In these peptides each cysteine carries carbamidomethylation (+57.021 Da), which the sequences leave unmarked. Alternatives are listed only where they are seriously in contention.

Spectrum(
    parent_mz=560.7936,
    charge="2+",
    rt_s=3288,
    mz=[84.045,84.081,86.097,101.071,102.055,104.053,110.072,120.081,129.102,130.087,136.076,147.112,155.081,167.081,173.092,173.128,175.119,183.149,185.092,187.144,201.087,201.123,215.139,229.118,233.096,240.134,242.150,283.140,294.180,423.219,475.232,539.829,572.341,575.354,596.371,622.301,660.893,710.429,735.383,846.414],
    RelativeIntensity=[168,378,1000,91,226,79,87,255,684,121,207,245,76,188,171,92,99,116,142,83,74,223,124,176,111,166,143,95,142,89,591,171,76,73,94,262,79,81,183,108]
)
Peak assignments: y1 147.112, y4 475.232, y5 622.301, y6 735.383, y1-18 129.102, y1-17 130.087, y2-17 201.123, y7-17 846.414, b3-18 240.134, internal LQ 242.150, immonium Q-17 84.045, immonium K-17 84.081, immonium L/I 86.097, immonium Q 101.071, immonium F 120.081
What it could be:
- GSLQLFPCAK - 0.90
Mods: only the fixed ones; Formula: C50H81N13O14S; Calculated mass: 1119.5747 Da; Error: -1.8 ppm; Explained intensity: 61%; Bonds covered: 4 of 9; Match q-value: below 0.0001

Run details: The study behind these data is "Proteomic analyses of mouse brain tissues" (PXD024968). The sample was prepared from Mus musculus. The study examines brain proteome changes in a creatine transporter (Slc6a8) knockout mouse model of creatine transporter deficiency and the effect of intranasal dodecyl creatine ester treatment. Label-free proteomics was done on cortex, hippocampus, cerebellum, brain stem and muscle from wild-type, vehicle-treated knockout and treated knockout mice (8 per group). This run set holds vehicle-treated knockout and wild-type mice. The protease here was trypsin. Acquired on Q Exactive HF with HCD.